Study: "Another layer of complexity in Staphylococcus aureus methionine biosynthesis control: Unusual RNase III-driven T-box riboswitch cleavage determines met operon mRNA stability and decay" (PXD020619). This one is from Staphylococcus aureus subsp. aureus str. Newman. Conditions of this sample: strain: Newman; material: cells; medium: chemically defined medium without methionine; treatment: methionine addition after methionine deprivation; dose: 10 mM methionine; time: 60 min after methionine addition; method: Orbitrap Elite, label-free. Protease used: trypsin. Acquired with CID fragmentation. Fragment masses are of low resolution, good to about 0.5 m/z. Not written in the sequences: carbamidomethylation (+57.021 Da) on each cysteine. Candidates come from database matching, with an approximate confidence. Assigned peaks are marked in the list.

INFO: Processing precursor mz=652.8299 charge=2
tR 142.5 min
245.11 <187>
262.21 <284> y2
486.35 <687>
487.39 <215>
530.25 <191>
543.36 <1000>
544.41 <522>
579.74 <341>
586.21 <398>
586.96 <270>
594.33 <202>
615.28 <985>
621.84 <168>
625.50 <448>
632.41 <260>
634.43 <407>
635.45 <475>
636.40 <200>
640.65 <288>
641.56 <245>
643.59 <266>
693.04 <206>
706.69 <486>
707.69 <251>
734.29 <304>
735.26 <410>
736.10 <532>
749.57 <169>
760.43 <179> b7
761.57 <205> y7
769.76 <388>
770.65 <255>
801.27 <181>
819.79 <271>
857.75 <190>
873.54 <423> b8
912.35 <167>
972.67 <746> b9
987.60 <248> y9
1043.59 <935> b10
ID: GLFPESELVAWG [0.99]
Modified residues: none | Elemental formula: C62H89N13O18 | Theoretical neutral mass: 1303.6449 Da | Matched intensity: 21% | Cleavages seen: 6 of 11 | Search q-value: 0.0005 | Source protein: Uncharacterized protein (NWMN_1224, A0A0H3KCI8) | Position in protein: 71-82 | Taxon: Staphylococcus aureus